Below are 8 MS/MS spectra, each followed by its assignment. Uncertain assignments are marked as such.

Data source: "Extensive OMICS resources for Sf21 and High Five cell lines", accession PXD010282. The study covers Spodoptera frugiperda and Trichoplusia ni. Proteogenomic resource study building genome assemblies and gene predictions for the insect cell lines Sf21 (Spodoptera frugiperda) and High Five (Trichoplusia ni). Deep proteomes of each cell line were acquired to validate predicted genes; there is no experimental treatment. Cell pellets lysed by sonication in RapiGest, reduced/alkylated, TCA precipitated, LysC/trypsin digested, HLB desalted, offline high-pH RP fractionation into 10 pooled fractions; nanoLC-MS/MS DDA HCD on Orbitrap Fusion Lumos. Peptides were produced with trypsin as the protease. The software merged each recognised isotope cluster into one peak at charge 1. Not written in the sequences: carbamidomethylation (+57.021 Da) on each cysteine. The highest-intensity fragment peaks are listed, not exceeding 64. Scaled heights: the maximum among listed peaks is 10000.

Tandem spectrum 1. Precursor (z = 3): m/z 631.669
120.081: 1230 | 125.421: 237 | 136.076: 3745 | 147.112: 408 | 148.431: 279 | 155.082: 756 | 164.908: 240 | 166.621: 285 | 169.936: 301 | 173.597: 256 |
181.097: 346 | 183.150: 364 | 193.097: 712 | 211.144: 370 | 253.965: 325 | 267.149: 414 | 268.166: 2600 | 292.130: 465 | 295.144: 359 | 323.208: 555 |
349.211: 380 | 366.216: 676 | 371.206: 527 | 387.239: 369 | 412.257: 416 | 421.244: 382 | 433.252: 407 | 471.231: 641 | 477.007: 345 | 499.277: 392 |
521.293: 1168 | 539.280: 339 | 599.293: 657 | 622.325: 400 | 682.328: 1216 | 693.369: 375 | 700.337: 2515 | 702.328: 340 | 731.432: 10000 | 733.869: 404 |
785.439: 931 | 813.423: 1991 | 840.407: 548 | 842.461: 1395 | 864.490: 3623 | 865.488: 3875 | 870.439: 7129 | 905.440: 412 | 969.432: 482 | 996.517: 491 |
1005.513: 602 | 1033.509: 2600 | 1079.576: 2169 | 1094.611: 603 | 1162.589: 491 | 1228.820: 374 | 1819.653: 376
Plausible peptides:
1. RNAEQTLGYQPLTATTK via the M+1 peak	99%
Modified residues: none | Monoisotopic mass: 1890.9799 Da | Stretches of unproven order: R1-E4, P11-L12, T13-A14
Ions assigned:
y7 731.43
b8 870.44
Y immonium 136.08
b9 1033.51
b6 700.34
y10 1079.58
b7 813.42
y8-NH3 842.46
b6-H2O 682.33
y5 521.29
y7++ 366.22
b5 599.29
b4 471.23
y9-NH3 1005.51
int(YQ) 292.13
y1 147.11
y8-H2O++ 421.24
y3 349.21
int(PL) 211.14
int(PL-CO) 183.15

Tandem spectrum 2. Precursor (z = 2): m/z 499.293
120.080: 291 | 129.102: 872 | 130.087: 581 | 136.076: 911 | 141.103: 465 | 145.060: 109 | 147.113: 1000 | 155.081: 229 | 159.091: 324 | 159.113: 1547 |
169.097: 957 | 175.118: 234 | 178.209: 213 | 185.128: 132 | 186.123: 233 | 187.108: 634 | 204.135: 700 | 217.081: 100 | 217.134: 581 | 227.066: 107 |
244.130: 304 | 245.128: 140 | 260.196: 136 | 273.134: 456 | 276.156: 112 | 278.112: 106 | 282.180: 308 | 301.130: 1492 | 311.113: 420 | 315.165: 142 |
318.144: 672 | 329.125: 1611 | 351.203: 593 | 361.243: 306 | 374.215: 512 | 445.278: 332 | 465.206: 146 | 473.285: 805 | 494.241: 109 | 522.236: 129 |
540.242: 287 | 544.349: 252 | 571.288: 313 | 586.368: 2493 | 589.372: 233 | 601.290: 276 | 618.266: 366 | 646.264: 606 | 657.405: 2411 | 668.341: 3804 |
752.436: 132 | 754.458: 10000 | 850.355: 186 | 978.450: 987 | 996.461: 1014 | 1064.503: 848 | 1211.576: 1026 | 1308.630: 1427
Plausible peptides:
1. SGVPALVQAR	99%
Modified residues: none | Monoisotopic mass: 996.5716 Da | Stretches of unproven order: S1-G2
Ions assigned:
y7 754.46
y5 586.37
y6 657.41
y4 473.29
y3 374.22
int(PAL) 282.18
b3 244.13
y1 175.12
b8 752.44
b2 145.06

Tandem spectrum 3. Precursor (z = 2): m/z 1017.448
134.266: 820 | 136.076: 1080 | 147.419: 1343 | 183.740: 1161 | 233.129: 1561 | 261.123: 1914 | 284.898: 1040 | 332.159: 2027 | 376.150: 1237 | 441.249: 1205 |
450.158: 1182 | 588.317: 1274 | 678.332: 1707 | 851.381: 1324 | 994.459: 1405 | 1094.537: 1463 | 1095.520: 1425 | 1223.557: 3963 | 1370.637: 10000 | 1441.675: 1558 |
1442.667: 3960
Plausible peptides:
1. ESDPYAFETDSIETATEK via the M+1 peak	90%
Modified residues: none | Monoisotopic mass: 2031.8797 Da | Stretches of unproven order: E1-D3, P4-Y5, T9-I12, E13-K18
Ions assigned:
y12 1370.64
y11 1223.56
y13 13C 1442.67
int(PYA) 332.16
int(PY) 261.12
y6 678.33
int(PY-CO) 233.13
y13 1441.68
y10 1094.54
y15++ 851.38
int(DPY) 376.15
Y immonium 136.08

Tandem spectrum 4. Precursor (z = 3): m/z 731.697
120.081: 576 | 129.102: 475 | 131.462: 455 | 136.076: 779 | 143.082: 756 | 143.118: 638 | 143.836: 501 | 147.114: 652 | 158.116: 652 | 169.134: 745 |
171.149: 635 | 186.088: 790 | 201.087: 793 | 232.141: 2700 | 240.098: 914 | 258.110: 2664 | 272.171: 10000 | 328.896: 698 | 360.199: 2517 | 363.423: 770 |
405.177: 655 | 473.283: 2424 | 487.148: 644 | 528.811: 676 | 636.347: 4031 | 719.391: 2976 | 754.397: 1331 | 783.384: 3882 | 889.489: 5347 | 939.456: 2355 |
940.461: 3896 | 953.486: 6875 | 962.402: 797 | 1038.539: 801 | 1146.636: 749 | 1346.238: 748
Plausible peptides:
1. AAEQNSPVGQSGLGIM(ox)YLQGR via the M+1 peak	90%
Modified residues: oxidation on M16 | Monoisotopic mass: 2191.0692 Da | Stretches of unproven order: E3-L13, G14-I15, G20-R21
Ions assigned:
y8 953.49
y8-CH4SO 889.49
y5 636.35
y6 783.38
y2 232.14
y3 360.20
y4 473.28
Y immonium 136.08
b2 143.08

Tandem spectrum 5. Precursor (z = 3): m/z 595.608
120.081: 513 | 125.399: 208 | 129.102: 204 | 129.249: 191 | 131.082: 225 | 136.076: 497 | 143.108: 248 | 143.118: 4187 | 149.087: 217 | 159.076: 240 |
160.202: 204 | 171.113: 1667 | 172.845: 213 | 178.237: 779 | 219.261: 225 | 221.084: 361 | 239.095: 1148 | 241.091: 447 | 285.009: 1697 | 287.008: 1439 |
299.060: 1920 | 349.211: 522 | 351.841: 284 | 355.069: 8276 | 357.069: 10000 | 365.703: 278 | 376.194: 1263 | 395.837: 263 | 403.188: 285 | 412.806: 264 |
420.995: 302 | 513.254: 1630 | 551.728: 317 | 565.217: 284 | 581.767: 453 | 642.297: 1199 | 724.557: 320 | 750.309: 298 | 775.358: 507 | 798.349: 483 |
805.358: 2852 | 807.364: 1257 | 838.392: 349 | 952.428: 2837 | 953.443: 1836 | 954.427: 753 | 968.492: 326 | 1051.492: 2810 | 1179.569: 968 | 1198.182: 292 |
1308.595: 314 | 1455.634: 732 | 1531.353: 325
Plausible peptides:
1. AVGTM(ox)EQVFYEHSNR via the M+1 peak	99%
Modified residues: oxidation on M5 | Monoisotopic mass: 1782.7995 Da | Stretches of unproven order: A1-V2, G3-T4, S13-R15
Ions assigned:
a2 143.12
y6 805.36
y7 952.43
y8 1051.49
b2 171.11
y4 513.25
y3 376.19
y13++ 807.36
y5 642.30
y9 1179.57
y11 1455.63
F immonium 120.08
y13-CH4SO++ 775.36
Y immonium 136.08
y13-H2O++ 798.35
y9-NH3++ 581.77
y10 1308.60
y6++ 403.19
int(GT) 159.08
int(GT-CO) 131.08

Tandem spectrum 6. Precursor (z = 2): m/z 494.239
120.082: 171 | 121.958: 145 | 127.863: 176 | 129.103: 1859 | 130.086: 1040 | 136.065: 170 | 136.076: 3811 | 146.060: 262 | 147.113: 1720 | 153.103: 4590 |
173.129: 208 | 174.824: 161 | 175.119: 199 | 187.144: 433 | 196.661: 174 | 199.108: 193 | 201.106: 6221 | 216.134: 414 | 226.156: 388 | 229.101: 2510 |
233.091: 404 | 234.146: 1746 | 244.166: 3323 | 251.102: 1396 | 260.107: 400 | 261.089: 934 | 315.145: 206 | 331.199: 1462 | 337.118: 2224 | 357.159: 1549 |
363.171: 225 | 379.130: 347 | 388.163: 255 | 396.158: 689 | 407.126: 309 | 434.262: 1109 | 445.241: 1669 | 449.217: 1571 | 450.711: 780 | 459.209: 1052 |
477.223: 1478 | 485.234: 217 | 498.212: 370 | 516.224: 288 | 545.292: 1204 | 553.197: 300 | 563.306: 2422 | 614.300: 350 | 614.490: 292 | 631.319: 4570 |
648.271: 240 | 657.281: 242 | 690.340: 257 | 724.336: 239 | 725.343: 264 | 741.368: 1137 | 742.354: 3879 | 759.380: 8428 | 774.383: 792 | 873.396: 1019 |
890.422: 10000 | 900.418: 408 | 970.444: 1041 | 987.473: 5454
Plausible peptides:
1. PMQWNSPK	99%
Modified residues: none | Monoisotopic mass: 986.4644 Da | Stretches of unproven order: none
Ions assigned:
y7 890.42
y6 759.38
a2 201.11
parent 987.47
y5 631.32
y6-NH3 742.35
y2 244.17
b2 229.10
y1-H2O 129.10
y1 147.11
y4 445.24
b3 357.16
y3 331.20
y6-H2O 741.37
y1-NH3 130.09
y7-NH3 873.40
int(MQ) 260.11
y2-H2O 226.16
y5-NH3 614.30
int(QWNS) 516.22
int(WNS) 388.16
b5 657.28
parent-H2O++ 485.23
int(QW) 315.15

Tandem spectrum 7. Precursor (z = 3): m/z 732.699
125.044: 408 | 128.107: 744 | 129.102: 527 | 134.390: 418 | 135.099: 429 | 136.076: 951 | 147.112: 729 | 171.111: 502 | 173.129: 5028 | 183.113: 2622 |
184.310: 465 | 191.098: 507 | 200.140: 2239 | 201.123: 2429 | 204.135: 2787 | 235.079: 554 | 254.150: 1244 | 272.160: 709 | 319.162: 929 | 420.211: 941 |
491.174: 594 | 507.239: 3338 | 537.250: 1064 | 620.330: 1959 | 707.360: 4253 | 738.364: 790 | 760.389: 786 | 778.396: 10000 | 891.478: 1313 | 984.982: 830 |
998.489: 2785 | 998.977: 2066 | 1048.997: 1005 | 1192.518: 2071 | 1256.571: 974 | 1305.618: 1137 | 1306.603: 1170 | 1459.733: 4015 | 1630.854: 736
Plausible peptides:
1. VTAVDNHPENN(deam)LIASISTDGK	50%
2. VTAVDNHPEN(deam)NLIASISTDGK	45%
Ions assigned (top candidate):
y8 778.40
a2 173.13
y7 707.36
y14 1459.73
y5 507.24
y2 204.14
y19++ 998.49
b2-H2O 183.11
b2 201.12
b11 1192.52
y6 620.33
y9 891.48
b3-H2O 254.15
b12 1305.62
y20++ 1049.00
y4 420.21
y3 319.16
y8-H2O 760.39
y1 147.11
b3 272.16
y1-H2O 129.10
int(AV) 171.11

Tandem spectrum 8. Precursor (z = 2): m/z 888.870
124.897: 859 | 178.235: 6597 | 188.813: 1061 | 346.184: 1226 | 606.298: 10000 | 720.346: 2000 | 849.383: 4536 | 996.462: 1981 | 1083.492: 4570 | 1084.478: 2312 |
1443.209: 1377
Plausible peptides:
1. SEM(ox)SNQSFENPYGNR via the M+1 peak	90%
Modified residues: oxidation on M3 | Monoisotopic mass: 1774.7217 Da | Stretches of unproven order: S1-Q6, P11-Y12, G13-R15
Ions assigned:
y5 606.30
y9 1083.49
y7 849.38
y6 720.35
y8 996.46
y3 346.18